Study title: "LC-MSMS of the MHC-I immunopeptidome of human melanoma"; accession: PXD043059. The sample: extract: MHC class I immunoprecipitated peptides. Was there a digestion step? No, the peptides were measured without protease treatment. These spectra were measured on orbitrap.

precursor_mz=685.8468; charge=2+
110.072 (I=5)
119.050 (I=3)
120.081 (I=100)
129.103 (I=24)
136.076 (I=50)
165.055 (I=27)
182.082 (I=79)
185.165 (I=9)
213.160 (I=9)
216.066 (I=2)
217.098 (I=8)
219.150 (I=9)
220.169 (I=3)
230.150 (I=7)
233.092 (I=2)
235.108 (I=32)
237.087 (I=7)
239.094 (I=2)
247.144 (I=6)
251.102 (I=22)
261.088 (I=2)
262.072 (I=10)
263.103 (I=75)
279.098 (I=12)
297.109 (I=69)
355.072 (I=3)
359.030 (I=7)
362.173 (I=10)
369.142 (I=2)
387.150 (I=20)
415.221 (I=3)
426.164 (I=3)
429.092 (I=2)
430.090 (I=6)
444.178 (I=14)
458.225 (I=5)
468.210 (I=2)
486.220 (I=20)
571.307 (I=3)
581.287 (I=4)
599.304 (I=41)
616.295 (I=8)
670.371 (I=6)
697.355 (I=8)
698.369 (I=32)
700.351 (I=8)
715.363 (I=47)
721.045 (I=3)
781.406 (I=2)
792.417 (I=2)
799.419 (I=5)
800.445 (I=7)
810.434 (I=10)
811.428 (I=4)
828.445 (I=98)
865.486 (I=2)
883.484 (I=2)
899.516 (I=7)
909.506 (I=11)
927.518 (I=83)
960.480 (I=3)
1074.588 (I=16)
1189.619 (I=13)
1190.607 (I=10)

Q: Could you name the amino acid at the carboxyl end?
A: Tyrosine, symbol Y.

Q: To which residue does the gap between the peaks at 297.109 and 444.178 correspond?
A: The spacing comes out at 147.069. That corresponds to phenylalanine (F), residue mass 147.068.

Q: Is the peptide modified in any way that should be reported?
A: No, none.

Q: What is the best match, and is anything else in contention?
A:
- KTPSSDVLVFDY: 0.99

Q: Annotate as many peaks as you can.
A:
m/z 182.082: y1
m/z 297.109: y2
m/z 444.178: y3
m/z 230.150: b2
m/z 616.295: b6
m/z 715.363: b7
m/z 828.445: b8
m/z 927.518: b9
m/z 1074.588: b10
m/z 1189.619: b11
m/z 279.098: y2-H2O
m/z 426.164: y3-H2O
m/z 697.355: b7-H2O
m/z 810.434: b8-H2O
m/z 811.428: b8-NH3
m/z 909.506: b9-H2O
m/z 899.516: a9
m/z 185.165: internal VL-CO
m/z 213.160: internal VL
m/z 219.150: internal VF-CO
m/z 235.108: internal FD-CO
m/z 247.144: internal VF
m/z 263.103: internal FD
m/z 362.173: internal VFD
m/z 387.150: internal PSSD
m/z 415.221: internal SDVL
m/z 486.220: internal PSSDV
m/z 599.304: internal PSSDVL
m/z 120.081: imm(F)
m/z 136.076: imm(Y)